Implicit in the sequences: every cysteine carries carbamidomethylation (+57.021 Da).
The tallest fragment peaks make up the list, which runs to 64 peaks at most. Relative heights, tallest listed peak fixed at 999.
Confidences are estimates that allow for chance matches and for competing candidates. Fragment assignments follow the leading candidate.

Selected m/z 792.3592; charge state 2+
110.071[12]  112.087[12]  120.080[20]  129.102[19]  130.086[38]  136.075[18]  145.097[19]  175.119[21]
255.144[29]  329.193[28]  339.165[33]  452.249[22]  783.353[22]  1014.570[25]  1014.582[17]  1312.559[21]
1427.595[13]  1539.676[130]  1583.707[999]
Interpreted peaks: y1 = 175.12, b11 = 1312.56, y2-NH3 = 255.14, a2 = 145.10, precursor-H2O(2+) = 783.35, precursor = 1583.71, R-NH3 immonium = 112.09, F immonium = 120.08, Y immonium = 136.08
Match: TATSEYQTFFNPR + a sodium ion in place of a proton (+21.982 Da) (site open)
Probability: 0.40

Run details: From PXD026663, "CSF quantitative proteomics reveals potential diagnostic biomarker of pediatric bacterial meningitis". Species: Homo sapiens. Conditions of this sample: material: cerebrospinal fluid. Proteins were subjected to digestion with trypsin. Source instrument: Q Exactive. Note that fragments of known charge are reported as if singly charged.